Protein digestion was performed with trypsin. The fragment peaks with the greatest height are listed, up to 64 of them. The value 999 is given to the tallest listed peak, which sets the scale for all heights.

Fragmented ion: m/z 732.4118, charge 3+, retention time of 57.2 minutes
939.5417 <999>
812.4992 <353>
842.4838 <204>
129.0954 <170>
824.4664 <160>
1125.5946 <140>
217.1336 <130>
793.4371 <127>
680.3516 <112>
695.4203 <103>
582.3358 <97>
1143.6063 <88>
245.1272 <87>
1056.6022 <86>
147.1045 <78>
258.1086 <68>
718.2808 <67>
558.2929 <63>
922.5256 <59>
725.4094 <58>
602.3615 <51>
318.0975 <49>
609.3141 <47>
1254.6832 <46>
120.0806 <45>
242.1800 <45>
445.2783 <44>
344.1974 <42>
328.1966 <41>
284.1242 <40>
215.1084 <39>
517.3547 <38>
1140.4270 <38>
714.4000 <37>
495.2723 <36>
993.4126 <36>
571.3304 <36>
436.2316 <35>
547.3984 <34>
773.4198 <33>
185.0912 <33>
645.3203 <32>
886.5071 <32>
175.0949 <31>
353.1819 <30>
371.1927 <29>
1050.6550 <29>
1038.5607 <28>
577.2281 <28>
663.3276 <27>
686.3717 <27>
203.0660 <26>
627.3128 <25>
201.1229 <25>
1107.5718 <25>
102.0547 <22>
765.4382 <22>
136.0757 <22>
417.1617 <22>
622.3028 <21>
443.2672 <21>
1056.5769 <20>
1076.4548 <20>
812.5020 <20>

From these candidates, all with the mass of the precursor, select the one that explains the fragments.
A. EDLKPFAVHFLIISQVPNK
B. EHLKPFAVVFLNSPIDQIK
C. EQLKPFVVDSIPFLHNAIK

Selected: C, EQLKPFVVDSIPFLHNAIK.

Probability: 99%
Interpreted peaks:
ion	m/z
y8	939.54
b7	842.48
b7-H2O	824.47
b10-H2O	1125.59
internal PF-CO	217.13
internal PFLHNA	680.35
y6	695.42
y5	582.34
b10	1143.61
internal PF	245.13
b2	258.11
internal PFVVD	558.29
internal PFLHN	609.31
y11	1254.68
imm(F)	120.08
y4	445.28
internal PFV	344.20
internal PFLH	495.27
internal LHNA	436.23
internal PFVVDS	645.32
b3-H2O	353.18
b3	371.19
b9-H2O	1038.56
internal DS	203.07
internal SI	201.12
a1	102.05
internal PFVV	443.27
b9	1056.58